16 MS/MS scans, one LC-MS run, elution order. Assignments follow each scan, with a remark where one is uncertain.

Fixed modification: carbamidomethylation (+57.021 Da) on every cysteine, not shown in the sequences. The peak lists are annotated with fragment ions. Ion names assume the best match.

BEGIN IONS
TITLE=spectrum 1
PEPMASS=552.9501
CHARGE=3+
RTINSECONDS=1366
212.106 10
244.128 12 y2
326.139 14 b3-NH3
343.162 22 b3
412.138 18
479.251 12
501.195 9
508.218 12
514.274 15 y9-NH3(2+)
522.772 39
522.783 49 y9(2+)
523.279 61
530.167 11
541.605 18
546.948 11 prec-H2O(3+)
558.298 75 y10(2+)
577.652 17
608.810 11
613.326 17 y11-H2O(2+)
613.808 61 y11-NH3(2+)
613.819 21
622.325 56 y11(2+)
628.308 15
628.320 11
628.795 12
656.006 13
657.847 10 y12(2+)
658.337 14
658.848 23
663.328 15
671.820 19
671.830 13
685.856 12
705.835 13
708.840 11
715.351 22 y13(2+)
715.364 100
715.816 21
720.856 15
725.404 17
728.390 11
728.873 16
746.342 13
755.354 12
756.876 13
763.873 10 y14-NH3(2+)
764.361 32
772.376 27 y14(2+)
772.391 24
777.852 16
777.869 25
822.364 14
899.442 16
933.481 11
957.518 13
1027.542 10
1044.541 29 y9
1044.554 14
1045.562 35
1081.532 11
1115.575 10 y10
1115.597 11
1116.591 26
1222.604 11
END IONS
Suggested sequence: LNDAQAPKADNKFN[Ammonia-loss]K
Posterior probability: 0.15
Close rivals: LNDAQAPKADN[Ammonia-loss]KFNK, 0.15

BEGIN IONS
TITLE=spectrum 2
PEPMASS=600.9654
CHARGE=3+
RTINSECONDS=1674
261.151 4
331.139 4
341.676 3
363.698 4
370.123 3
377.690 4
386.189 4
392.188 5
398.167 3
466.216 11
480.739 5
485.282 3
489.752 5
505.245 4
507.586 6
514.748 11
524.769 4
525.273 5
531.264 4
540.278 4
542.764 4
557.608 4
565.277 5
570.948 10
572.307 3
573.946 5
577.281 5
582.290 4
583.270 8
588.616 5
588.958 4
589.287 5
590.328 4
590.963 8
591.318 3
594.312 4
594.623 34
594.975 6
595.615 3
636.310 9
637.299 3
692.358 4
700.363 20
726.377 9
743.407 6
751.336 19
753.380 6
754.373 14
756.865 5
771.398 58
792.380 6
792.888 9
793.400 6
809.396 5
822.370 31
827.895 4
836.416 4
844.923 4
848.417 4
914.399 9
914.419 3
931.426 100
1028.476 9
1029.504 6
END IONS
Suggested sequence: no reliable match

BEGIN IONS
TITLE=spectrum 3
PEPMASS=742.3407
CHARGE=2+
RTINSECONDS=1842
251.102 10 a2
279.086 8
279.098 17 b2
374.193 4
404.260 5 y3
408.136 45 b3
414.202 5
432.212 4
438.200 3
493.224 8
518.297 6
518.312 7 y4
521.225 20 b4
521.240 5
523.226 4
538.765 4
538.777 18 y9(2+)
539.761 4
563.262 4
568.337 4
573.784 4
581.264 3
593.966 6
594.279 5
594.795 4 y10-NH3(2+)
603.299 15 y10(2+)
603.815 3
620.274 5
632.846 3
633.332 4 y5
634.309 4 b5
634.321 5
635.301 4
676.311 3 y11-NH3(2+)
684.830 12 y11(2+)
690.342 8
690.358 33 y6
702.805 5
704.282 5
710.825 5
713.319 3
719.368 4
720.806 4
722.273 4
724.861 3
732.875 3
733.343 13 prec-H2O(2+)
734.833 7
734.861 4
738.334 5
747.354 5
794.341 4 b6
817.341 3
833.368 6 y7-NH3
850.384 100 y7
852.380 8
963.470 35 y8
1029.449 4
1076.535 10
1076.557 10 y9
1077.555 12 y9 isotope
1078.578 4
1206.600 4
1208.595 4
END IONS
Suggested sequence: N[Deamidated]YELLCGDNTRK
Posterior probability: 0.99
Explained intensity: 65%; Bonds covered: 9 of 11; Species: Bos taurus

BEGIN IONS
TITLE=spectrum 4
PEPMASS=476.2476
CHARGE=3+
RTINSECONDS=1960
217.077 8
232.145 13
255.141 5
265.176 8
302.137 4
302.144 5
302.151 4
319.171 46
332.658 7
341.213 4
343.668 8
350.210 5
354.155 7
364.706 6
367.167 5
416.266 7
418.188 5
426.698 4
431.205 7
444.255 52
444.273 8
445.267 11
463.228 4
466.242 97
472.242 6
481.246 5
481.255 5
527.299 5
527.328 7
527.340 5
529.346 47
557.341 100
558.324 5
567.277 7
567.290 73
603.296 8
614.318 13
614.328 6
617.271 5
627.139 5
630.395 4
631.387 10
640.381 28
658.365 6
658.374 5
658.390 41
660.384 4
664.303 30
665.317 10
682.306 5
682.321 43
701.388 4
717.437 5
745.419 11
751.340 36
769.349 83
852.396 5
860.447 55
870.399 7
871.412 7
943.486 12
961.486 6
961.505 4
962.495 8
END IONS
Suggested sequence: no reliable match

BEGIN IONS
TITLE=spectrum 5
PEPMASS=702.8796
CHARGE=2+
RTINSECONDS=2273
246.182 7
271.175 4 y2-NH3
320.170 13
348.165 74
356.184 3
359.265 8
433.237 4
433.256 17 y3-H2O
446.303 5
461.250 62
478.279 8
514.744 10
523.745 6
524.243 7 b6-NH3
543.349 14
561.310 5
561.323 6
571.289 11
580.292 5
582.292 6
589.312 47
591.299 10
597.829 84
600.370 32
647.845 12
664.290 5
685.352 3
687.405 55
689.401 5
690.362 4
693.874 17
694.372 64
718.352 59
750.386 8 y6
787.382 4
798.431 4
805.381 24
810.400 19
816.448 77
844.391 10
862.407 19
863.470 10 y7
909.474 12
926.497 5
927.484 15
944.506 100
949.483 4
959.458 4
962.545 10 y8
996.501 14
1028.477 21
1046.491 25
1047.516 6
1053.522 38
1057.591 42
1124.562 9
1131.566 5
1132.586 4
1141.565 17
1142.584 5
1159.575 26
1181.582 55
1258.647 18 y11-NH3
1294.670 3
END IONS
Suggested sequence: AGQNAVLNANYLR isolated at M+1
Posterior probability: 0.45

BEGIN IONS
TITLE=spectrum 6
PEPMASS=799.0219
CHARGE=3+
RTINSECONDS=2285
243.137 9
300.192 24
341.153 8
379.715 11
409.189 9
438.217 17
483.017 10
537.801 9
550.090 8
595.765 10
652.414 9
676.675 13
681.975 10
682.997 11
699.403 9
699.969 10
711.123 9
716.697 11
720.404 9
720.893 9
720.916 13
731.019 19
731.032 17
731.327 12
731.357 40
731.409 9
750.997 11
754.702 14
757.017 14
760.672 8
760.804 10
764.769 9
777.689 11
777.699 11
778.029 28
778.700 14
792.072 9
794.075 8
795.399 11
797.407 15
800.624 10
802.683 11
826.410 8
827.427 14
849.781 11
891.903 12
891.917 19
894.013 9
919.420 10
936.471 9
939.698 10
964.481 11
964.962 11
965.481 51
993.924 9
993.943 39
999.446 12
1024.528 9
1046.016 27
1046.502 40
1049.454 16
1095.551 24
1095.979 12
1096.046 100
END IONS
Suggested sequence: no confident match

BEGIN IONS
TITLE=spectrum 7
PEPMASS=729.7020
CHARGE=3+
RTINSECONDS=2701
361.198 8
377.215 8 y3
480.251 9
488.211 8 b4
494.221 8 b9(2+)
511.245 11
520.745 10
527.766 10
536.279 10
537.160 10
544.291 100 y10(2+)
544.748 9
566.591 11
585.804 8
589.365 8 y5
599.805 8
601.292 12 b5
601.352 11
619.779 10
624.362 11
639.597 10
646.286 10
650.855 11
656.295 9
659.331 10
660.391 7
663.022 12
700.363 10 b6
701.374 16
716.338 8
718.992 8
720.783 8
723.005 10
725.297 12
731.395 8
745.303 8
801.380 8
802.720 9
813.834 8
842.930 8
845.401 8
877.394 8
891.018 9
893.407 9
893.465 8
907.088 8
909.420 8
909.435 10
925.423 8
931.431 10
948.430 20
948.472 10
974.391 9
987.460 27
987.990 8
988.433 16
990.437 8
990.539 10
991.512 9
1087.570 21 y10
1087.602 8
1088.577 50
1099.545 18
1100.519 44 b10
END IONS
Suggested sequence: DRTDLVN[Deamidated]DGLPNTDAVLTTR
Posterior probability: 0.85
Explained intensity: 27%; Bonds covered: 7 of 19; Species: Candidatus Lokiarchaeum

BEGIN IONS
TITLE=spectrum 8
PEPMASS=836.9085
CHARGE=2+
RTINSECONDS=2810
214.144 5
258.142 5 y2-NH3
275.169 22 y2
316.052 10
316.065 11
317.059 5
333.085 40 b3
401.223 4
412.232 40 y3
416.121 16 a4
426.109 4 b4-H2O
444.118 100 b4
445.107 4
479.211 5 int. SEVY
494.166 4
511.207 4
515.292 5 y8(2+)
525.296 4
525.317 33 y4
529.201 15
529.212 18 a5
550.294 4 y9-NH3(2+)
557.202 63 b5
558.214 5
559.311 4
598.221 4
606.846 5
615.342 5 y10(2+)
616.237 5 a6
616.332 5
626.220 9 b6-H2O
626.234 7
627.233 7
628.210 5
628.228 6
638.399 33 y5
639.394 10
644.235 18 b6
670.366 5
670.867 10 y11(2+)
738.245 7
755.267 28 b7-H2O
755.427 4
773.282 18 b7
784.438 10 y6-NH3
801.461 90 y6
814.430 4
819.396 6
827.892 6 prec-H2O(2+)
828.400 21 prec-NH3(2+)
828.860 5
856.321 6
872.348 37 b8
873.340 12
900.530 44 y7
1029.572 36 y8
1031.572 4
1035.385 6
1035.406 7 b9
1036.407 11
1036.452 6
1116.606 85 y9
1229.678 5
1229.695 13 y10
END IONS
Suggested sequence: CGDQ[Ammonia-loss]LSEVYLIHQK
Posterior probability: 0.75

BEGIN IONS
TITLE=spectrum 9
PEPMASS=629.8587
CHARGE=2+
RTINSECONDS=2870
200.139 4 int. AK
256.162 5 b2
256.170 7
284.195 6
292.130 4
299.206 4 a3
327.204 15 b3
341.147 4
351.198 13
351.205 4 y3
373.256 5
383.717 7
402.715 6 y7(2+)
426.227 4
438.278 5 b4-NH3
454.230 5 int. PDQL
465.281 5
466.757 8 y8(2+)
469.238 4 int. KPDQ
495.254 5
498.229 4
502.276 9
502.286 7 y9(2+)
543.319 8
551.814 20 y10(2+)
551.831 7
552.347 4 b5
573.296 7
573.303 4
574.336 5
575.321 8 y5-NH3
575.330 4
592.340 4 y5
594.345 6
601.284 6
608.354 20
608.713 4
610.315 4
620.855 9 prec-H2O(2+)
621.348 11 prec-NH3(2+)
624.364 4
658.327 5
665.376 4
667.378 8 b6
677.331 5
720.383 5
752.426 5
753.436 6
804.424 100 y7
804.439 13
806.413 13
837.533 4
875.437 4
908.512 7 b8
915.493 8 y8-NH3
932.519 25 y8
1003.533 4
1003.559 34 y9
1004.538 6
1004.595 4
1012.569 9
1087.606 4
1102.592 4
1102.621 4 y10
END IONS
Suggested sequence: [Carbamyl]-LVAKPDQLFGK
Posterior probability: 0.90
Explained intensity: 55%; Bonds covered: 7 of 10; Species: Candidatus Lokiarchaeum

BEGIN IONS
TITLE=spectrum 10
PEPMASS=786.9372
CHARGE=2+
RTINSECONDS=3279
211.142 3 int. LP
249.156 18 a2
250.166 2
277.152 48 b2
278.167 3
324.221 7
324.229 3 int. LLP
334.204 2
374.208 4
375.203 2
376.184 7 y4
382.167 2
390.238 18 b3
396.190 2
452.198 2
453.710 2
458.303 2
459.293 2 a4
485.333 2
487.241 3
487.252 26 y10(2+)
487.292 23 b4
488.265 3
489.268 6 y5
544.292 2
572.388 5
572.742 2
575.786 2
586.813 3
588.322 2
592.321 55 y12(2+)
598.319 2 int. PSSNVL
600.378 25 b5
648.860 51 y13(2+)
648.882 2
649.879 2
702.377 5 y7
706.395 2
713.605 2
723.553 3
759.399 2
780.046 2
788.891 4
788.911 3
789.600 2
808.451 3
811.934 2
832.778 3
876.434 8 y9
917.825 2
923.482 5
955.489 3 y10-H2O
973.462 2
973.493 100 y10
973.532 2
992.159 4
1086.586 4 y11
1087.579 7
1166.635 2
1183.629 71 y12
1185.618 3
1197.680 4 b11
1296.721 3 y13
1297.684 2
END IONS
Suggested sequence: YLLPIPSSNVLN[Deamidated]GGK
Posterior probability: 0.90
Explained intensity: 80%; Bonds covered: 8 of 14; Species: Candidatus Lokiarchaeum

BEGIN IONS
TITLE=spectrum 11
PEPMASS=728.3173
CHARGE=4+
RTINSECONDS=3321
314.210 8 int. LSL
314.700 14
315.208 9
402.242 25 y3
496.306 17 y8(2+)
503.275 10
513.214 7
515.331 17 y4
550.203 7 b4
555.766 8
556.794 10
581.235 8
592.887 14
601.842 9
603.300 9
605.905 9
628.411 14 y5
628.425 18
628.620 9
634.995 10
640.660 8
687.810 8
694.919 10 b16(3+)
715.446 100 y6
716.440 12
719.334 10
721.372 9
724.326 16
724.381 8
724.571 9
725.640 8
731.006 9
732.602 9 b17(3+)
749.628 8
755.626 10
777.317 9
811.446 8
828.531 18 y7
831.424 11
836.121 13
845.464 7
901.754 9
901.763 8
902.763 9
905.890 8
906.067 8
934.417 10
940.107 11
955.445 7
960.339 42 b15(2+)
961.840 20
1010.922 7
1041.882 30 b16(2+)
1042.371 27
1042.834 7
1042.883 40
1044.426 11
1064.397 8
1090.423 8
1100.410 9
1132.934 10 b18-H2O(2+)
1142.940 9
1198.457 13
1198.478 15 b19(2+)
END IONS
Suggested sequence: CCTKPESERMPCTEDYLSLILNR + a calcium ion in place of two protons (+37.947 Da) (site open)
Posterior probability: 0.40

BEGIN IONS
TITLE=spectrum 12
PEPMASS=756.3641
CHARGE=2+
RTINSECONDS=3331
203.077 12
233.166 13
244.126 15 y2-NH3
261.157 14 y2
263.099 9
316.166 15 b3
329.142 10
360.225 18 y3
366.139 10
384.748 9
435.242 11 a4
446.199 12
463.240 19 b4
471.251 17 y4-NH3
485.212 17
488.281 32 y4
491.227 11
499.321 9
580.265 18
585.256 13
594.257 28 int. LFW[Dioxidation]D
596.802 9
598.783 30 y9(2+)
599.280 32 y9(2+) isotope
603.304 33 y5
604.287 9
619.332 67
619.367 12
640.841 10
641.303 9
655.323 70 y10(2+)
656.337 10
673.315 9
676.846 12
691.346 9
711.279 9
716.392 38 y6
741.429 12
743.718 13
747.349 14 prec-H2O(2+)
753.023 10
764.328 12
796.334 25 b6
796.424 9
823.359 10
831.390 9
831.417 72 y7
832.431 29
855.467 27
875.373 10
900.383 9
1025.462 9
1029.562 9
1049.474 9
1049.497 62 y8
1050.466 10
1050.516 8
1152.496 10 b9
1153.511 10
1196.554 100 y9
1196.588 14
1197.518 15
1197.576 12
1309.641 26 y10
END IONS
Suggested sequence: MALFW[Dioxidation]DLDQVNK
Posterior probability: 0.90
Explained intensity: 55%; Bonds covered: 9 of 11; Species: Candidatus Lokiarchaeum

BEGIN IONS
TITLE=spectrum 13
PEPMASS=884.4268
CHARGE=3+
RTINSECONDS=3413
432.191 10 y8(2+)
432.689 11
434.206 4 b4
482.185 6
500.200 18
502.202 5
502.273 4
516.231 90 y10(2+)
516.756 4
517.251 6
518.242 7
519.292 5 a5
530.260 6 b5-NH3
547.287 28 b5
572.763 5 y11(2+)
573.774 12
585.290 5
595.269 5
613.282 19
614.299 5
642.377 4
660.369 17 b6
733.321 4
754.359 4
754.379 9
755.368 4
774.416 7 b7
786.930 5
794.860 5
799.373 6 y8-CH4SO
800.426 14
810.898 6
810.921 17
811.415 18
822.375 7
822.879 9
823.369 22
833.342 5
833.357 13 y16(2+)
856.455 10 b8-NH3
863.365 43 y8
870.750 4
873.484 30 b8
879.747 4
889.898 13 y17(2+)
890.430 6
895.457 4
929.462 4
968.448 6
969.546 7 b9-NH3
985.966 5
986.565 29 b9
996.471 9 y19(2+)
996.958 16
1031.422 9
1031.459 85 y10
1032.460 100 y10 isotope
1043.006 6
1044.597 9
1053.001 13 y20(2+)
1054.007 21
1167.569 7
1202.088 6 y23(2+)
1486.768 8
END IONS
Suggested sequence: FTANIINVIGPETDIPAPDM[Oxidation]NTGGR, carrying a sodium ion in place of a proton (+21.982 Da) at an undetermined site
Posterior probability: 0.35

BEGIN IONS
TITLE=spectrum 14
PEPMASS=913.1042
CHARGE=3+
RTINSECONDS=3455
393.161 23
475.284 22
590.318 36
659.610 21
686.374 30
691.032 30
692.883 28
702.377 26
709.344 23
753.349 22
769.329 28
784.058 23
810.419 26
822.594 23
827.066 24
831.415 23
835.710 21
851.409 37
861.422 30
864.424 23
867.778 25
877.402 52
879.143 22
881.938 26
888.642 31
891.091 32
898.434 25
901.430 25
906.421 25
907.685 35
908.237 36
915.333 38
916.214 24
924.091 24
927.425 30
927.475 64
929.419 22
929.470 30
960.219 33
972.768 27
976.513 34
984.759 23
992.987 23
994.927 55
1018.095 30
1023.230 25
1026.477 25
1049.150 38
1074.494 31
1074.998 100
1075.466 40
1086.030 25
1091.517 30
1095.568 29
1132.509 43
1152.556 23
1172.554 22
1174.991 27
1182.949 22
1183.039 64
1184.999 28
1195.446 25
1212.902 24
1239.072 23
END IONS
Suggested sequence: no peptide assigned

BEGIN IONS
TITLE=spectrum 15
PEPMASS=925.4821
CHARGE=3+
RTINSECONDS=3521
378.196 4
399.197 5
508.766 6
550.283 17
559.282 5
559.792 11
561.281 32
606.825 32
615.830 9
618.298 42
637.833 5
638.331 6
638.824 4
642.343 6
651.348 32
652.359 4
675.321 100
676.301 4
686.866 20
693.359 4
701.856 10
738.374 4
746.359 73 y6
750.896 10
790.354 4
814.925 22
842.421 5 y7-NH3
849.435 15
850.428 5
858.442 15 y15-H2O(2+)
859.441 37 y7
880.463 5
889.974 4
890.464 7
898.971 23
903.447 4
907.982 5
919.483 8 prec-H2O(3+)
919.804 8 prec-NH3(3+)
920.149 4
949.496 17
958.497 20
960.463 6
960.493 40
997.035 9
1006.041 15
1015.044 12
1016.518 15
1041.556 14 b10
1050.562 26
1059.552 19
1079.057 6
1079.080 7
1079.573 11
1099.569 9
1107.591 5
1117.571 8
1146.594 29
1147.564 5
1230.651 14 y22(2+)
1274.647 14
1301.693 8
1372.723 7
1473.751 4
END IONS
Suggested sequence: TVNLNSIGEIITMIEASEIDDQVLR[Deamidated]
Posterior probability: 0.20
Close rivals: FANLGNQIDINFIDILKYYKEDK, 0.10; TVNLNSIGEIITMIEASEIDDQ[Deamidated]VLR, 0.05

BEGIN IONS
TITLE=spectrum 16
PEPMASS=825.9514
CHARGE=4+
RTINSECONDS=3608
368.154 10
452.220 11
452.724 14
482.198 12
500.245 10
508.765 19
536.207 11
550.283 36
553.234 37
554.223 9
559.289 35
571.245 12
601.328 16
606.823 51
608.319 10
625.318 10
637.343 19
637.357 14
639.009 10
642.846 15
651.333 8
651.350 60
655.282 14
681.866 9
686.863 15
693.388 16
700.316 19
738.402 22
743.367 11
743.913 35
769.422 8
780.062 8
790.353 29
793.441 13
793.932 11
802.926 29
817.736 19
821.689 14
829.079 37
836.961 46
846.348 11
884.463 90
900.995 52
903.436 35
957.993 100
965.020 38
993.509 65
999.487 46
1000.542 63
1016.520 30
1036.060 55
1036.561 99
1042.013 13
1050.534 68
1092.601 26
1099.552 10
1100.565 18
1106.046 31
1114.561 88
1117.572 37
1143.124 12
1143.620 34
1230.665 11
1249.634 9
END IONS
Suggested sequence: no confident match

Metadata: Source organism: Candidatus Lokiarchaeum ossiferum. The study asks which proteins interact with the archaeal actin homologue (Lokiactin) in the Asgard archaeon Candidatus Lokiarchaeum ossiferum, as part of work on actin-dependent protrusion dynamics and crawling motility. Formaldehyde-crosslinked enrichment cultures were lysed, and Lokiactin complexes were immunoprecipitated with an anti-Lokiactin antibody, with IgG beads as the negative control, in replicate pull-downs. The digesting enzyme was trypsin. These spectra were measured on timsTOF HT.